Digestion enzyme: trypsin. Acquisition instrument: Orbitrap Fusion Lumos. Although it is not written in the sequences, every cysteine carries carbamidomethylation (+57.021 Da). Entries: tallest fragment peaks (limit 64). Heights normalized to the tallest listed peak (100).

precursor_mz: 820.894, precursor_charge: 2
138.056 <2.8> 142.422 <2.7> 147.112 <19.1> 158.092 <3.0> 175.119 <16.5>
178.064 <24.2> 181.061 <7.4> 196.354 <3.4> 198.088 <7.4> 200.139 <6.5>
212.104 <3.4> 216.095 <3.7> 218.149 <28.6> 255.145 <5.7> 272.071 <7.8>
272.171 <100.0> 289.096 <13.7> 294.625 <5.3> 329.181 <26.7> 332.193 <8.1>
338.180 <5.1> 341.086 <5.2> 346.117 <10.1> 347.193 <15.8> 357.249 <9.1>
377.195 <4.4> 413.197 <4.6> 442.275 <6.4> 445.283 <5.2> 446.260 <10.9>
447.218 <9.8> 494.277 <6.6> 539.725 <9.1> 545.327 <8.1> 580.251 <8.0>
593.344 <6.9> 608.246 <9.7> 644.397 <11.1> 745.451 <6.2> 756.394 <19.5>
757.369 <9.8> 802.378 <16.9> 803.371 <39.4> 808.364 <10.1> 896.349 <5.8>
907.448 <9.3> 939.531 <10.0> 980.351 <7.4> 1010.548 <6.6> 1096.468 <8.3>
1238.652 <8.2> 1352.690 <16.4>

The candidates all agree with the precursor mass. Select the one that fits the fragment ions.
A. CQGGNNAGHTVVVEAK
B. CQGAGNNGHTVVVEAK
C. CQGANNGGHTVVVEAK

A. b and y ions matched in the spectrum: 15 for A, 13 for B and 13 for C.

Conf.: near certain, 99%
Peak identities: 147.112 (y1) | 218.149 (y2) | 347.193 (y3) | 446.260 (y4) | 545.327 (y5) | 644.397 (y6) | 745.451 (y7) | 939.531 (y9) | 1010.548 (y10) | 1238.652 (y12) | 1352.690 (y14) | 289.096 (b2) | 346.117 (b3) | 896.349 (b9) | 1096.468 (b11) | 200.139 (y2-H2O) | 329.181 (y3-H2O) | 272.071 (b2-NH3) | 980.351 (b10-NH3) | 539.725 (b11-H2O²⁺) | 338.180 (internal HTV)